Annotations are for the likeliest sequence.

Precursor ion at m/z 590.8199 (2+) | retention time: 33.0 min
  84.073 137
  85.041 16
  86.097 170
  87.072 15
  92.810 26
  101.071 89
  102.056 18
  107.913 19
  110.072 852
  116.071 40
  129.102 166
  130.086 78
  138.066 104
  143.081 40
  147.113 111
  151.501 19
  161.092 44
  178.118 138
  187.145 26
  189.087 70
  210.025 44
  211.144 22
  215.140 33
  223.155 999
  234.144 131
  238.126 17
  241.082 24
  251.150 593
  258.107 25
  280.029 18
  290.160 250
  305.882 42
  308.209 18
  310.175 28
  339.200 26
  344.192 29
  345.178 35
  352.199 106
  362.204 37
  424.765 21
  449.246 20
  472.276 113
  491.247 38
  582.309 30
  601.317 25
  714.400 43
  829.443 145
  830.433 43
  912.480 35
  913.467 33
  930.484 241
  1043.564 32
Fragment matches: 147.113: y1 +K | 234.144: y2 +S | 362.204: y3 +Q | 491.247: y4 +E | 829.443: y7 +PLQ | 930.484: y8 +T | 1043.564: y9 +I | 251.150: b2 +HI | 352.199: b3 +T | 449.246: b4 +P | 129.102: y1-H2O | 130.086: y1-NH3 | 344.192: y3-H2O | 345.178: y3-NH3 | 912.480: y8-H2O | 913.467: y8-NH3 | 223.155: a2 | 582.309: precursor-NH3²⁺ | 187.145: internal-IT-CO | 211.144: internal-PL | 215.140: internal-IT | 258.107: internal-QE | 339.200: internal-PLQ | 86.097: imm. L/I | 101.071: imm. Q | 102.056: imm. E | 110.072: imm. H
Proposed peptide: HITPLQEQSK
Match probability: 0.99
Theoretical neutral mass: 1179.6248 Da; Matched intensity: 75%; Source protein: Peroxisome proliferator-activated receptor gamma (PPARG, P37231); Location: 294-303; Organism: Homo sapiens; Precursor neutral mass: 1179.625 Da; Residues whose order the peaks leave open: L5-Q6

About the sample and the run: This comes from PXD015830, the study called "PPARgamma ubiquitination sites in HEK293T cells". Sample species: Homo sapiens. Recorded for this sample: strain: HEK293T. Digestion: trypsin. The spectra were recorded on Q Exactive.